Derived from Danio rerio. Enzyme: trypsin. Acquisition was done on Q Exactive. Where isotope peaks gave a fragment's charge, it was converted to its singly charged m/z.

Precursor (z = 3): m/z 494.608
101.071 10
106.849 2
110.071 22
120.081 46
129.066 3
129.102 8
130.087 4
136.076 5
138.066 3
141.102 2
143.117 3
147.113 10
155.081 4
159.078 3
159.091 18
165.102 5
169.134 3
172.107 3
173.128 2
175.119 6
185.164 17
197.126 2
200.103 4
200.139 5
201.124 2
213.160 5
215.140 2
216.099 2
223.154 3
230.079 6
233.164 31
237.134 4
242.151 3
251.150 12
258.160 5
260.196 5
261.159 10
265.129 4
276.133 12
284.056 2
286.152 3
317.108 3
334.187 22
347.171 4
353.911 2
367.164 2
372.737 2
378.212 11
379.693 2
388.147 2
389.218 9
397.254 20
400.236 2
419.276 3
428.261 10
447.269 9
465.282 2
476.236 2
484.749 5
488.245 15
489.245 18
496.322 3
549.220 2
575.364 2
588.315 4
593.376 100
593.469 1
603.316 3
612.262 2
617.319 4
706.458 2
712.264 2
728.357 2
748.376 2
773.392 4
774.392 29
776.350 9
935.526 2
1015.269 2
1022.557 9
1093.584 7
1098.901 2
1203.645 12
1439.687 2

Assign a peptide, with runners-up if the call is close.
IFQASDNIPVHLK
How sure: 99%
Close rivals: none

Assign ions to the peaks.
101.071 (imm(Q)); 110.071 (imm(H)); 120.081 (imm(F)); 129.102 (y1-H2O); 130.087 (y1-NH3); 147.113 (y1); 159.078 (internal AS); 169.134 (internal PV-CO); 172.107 (internal QA-CO); 197.126 (internal PV); 200.103 (internal QA); 223.154 (internal HL-CO); 233.164 (a2); 237.134 (internal VH); 251.150 (internal HL); 260.196 (y2); 261.159 (b2); 276.133 (internal FQ); 317.108 (internal SDN); 334.187 (internal PVH); 347.171 (internal FQA); 388.147 (internal ASDN); 389.218 (b3); 397.254 (y3); 447.269 (internal IPVH); 496.322 (y4); 593.376 (y5); 706.458 (y6); 776.350 (b7); 935.526 (y8); 1022.557 (y9); 1093.584 (y10); 1203.645 (y11-H2O)

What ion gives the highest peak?
At m/z 593.376 the ion is y5, which denotes the last 5 residues (PVHLK), charge 1+.

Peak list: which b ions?
b2, b3 and b7.